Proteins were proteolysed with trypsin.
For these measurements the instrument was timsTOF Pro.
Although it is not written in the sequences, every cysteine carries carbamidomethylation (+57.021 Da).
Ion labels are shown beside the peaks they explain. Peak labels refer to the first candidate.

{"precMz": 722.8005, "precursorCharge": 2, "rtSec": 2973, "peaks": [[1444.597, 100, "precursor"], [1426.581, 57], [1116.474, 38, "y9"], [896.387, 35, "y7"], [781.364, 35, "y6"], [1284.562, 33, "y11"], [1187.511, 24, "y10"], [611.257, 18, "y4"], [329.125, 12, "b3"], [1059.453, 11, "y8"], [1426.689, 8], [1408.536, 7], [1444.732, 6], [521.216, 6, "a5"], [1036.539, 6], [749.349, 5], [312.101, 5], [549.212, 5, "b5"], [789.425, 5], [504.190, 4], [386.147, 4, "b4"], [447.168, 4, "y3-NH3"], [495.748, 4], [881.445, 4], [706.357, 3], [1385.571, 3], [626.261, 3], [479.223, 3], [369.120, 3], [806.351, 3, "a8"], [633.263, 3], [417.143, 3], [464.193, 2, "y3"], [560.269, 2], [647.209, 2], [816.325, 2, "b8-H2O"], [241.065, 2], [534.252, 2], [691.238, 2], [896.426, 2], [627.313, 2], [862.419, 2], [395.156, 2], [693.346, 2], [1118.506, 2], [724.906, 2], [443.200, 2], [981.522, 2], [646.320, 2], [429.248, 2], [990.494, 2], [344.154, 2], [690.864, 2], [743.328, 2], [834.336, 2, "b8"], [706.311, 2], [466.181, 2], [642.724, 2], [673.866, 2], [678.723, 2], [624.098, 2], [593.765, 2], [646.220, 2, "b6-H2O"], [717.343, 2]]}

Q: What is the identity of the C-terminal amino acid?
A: R, that is, arginine.

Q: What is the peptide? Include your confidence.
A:
1. CPAGYDGLFCER: 99%